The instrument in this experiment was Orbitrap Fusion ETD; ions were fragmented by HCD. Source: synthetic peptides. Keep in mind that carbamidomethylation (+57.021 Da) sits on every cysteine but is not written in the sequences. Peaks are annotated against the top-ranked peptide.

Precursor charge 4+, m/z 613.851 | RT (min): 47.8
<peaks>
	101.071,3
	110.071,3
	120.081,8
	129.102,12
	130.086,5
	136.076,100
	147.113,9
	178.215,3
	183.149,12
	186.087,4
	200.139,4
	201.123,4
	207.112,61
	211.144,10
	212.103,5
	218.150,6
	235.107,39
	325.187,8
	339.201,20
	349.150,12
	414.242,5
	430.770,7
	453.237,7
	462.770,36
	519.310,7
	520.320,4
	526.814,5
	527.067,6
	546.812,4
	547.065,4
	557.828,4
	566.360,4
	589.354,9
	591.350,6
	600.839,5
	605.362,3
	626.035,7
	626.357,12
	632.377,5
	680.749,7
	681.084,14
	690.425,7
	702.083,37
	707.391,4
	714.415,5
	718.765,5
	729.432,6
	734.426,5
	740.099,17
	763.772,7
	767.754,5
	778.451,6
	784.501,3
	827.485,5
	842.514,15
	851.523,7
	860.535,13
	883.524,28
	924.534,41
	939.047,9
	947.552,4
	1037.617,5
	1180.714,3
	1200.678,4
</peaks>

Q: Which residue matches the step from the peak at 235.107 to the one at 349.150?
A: The gap comes to 114.043. The residue that fits is asparagine (N), residue mass 114.043.

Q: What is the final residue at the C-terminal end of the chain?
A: Lysine, written K.

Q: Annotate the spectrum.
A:
* 101.071 = imm(Q)
* 110.071 = imm(H)
* 129.102 = y1-H2O
* 130.086 = y1-NH3
* 136.076 = imm(Y)
* 147.113 = y1
* 183.149 = PL-CO internal
* 186.087 = AN internal
* 200.139 = y2-H2O
* 201.123 = y2-NH3
* 207.112 = a2
* 211.144 = PL internal
* 212.103 = NP internal
* 218.150 = y2
* 235.107 = b2
* 325.187 = NPL internal
* 339.201 = PLQ internal
* 349.150 = b3
* 414.242 = y7++
* 430.770 = y8-CH4SO++
* 462.770 = y8++
* 519.310 = y9++
* 526.814 = y18++++
* 527.067 = y18++++ isotope
* 566.360 = PLKNI internal
* 589.354 = y15+++
* 591.350 = y5
* 600.839 = y10++
* 690.425 = y6
* 702.083 = y18+++
* 707.391 = PHVM(+15.99)LL internal
* 714.415 = y12++
* 729.432 = PLKNIY internal
* 740.099 = y19+++
* 763.772 = y20+++
* 778.451 = y13++
* 827.485 = y7
* 851.523 = y15-CH4SO++
* 860.535 = y8-CH4SO
* 883.524 = y15++
* 924.534 = y8
* 939.047 = y16-NH3++
* 947.552 = y16++
* 1037.617 = y9
* 1200.678 = y10

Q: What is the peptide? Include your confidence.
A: YANPLQPLKNIYLPHVM(+15.99)LLAK (0.99)